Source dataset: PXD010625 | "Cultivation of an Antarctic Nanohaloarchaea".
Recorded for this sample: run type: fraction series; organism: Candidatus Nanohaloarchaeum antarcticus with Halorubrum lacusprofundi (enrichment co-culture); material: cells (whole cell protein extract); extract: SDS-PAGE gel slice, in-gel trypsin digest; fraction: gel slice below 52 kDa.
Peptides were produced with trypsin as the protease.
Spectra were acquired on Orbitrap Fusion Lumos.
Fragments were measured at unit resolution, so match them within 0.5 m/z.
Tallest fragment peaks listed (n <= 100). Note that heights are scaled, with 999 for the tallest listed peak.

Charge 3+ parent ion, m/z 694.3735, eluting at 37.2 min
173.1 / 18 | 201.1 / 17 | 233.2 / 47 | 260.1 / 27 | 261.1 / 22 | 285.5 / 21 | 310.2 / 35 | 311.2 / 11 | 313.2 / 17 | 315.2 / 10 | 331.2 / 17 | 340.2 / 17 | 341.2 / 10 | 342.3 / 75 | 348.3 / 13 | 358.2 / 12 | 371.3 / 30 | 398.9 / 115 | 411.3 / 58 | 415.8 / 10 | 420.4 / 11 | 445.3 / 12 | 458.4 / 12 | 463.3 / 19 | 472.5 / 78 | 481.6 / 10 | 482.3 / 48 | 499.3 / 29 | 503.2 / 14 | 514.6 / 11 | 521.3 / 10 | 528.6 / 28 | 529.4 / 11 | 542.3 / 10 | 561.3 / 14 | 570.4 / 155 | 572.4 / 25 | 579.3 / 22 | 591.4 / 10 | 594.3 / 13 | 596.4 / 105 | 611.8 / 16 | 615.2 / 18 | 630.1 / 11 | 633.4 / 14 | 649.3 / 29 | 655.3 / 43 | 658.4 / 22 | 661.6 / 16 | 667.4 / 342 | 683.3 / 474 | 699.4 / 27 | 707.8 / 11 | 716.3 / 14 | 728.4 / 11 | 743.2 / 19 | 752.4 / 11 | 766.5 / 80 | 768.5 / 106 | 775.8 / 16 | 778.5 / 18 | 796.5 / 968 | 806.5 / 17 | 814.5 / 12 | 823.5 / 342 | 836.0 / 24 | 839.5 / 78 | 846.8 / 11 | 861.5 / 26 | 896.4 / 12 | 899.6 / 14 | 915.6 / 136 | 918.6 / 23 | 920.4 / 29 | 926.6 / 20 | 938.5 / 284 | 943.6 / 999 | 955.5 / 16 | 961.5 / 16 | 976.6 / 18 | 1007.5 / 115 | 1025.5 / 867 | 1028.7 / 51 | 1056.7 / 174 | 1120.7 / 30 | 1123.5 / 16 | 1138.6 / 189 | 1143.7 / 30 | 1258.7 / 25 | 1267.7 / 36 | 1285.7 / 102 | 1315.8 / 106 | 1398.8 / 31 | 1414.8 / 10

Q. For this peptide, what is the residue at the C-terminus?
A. Lysine [K].

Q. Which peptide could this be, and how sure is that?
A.
* RVDQALLFISDGVANATYK - 0.99

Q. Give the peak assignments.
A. y2 310.2; b6^2 342.3; b3 371.3; b7^2 398.9; y3 411.3; b8^2 472.5; y4 482.3; b4 499.3; b5 570.4; b10^2 572.4; y5-NH3 579.3; y5 596.4; b12^2 658.4; y6 667.4; b6 683.3; y7 766.5; a7 768.5; b7 796.5; y8 823.5; b16^2 836.0; a8 915.6; y9-H2O 920.4; y9 938.5; b8 943.6; y10-H2O 1007.5; y10 1025.5; b9 1056.7; y11-H2O 1120.7; y11 1138.6; b10 1143.7; b11 1258.7; y12-H2O 1267.7; y12 1285.7; b12 1315.8; y13 1398.8